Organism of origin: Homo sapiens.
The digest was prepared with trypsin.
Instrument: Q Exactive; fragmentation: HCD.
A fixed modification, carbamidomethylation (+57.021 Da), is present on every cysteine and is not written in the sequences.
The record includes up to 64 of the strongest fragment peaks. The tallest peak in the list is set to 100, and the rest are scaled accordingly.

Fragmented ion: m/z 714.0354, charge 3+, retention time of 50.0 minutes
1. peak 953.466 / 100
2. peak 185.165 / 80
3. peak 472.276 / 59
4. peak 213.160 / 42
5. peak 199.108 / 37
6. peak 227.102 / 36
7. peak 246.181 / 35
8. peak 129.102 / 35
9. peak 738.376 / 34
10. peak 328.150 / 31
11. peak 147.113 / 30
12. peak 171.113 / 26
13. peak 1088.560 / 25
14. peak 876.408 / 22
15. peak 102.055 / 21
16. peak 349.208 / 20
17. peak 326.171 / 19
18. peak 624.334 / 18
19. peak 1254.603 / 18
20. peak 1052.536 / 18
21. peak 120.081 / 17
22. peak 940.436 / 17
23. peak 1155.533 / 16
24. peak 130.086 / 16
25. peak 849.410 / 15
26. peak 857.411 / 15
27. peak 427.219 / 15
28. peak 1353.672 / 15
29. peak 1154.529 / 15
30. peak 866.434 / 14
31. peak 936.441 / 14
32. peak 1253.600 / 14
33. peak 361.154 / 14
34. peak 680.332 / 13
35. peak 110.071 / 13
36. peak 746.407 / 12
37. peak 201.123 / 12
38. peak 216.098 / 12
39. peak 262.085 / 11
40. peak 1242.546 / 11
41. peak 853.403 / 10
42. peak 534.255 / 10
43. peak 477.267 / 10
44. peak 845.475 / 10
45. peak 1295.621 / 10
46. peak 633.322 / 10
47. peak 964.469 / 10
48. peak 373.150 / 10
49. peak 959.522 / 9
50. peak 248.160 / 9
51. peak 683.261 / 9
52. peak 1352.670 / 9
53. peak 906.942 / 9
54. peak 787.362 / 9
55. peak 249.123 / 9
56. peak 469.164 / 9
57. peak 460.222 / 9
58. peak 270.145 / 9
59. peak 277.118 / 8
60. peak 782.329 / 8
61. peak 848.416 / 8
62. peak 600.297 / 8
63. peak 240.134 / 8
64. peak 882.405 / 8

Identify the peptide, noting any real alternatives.
1) VLFEKEVNEVSQNFQTTK, 99%

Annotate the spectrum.
  102.055 imm E
  120.081 imm F
  129.102 y(1)-H2O
  130.086 y(1)-NH3
  147.113 y(1)
  185.165 a(2)
  213.160 b(2)
  216.098 internal SQ
  248.160 y(2)
  249.123 internal FE-CO
  277.118 internal FE
  349.208 y(3)
  477.267 y(4)
  534.255 internal FEKE
  624.334 y(5)
  738.376 y(6)
  746.407 b(6)
  845.475 b(7)
  849.410 y(7)-NH3
  866.434 y(7)
  936.441 y(8)-NH3
  953.466 y(8)
  959.522 b(8)
  964.469 y(16)^2+
  1052.536 y(9)
  1088.560 b(9)
  1295.621 y(11)
Probably mixed in: TPEVTCVVVDVSHEDPEVK [z=3] - b(2) 199.108, y(2) 246.181, b(3) 328.150, b(4) 427.219, y(4) 472.276, b(7) 787.362, y(7) 853.403, y(8) 940.436, y(10) 1154.529, y(11) 1253.600, y(12) 1352.670